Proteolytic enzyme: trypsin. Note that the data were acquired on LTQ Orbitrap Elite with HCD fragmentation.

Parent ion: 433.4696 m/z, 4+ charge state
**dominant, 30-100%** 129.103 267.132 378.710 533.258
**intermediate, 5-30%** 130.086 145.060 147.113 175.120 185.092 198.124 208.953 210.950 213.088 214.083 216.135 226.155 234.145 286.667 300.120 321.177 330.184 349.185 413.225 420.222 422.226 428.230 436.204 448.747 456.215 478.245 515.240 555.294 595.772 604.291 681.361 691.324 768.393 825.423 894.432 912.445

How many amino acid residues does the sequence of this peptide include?
The peptide has 18 residues.

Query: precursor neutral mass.
By the relation M = (m/z − 1.00728) × 4, M is 1729.849 Da.

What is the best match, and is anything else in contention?
SKPKPASEASGSAPDSSK (almost certain, 99%)

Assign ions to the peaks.
y1-H2O = 129.103, y1-NH3 = 130.086, internal SG = 145.060, y1 = 147.113, internal PD-CO = 185.092, b2-H2O = 198.124, internal PD = 213.088, b2 = 216.135, internal KP = 226.155, y2 = 234.145, y5++ = 267.132, internal PDS = 300.120, y3 = 321.177, b8++ = 413.225, y4 = 436.204, b9++ = 448.747, y5 = 533.258, y6 = 604.291, y7 = 691.324

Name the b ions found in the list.
b2, b8 and b9.

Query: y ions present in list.
y1, y2, y3, y4, y5, y6 and y7.